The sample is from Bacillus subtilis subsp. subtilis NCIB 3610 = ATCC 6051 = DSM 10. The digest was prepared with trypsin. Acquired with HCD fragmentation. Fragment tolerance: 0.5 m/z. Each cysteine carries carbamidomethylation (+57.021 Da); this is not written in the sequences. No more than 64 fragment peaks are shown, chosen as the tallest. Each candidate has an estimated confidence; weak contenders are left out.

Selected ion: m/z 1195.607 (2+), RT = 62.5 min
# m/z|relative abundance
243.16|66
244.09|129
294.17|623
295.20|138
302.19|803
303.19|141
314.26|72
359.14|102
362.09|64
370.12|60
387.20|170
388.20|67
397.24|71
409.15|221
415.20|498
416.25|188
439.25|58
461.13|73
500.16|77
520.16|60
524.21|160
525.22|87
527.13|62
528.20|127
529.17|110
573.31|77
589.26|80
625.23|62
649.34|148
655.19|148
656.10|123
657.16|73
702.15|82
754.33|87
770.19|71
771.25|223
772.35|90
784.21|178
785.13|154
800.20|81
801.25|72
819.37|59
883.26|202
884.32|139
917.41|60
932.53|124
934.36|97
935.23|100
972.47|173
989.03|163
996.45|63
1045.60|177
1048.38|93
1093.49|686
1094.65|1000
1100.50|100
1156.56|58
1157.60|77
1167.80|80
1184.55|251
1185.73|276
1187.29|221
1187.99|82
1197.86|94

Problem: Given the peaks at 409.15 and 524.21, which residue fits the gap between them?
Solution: A gap of 115.06 fits aspartate (D), residue mass 115.03.

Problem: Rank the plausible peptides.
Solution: TAEIINEYLHLPIVEMDDFK
Assignment confidence: very strong

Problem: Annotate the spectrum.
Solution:
- y(2), 294.17
- b(3), 302.19
- a(4), 387.20
- b(4)-H2O, 397.24
- y(3), 409.15
- b(4), 415.20
- b(4) isotope, 416.25
- a(5), 500.16
- y(4), 524.21
- b(5), 528.20
- b(6)-NH3, 625.23
- b(11)(2+), 649.34
- y(5), 655.19
- b(7)-NH3, 754.33
- b(7), 771.25
- b(7) isotope, 772.35
- y(6), 784.21
- y(7), 883.26
- y(7) isotope, 884.32
- b(8)-NH3, 917.41
- b(8), 934.36
- y(8), 996.45
- y(9), 1093.49
- a(10), 1156.56
- b(10), 1184.55

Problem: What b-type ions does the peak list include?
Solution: b3, b4, b5, b7, b8, b10 and b11.

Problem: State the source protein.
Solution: Uncharacterized phosphatase PhoE (phoE, O07617), residues 62 to 81.

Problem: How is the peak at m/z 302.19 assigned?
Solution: m/z 302.19 is assigned as b(3), that is, the first 3 residues (TAE), charge 1+.

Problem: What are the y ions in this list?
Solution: y2, y3, y4, y5, y6, y7, y8 and y9.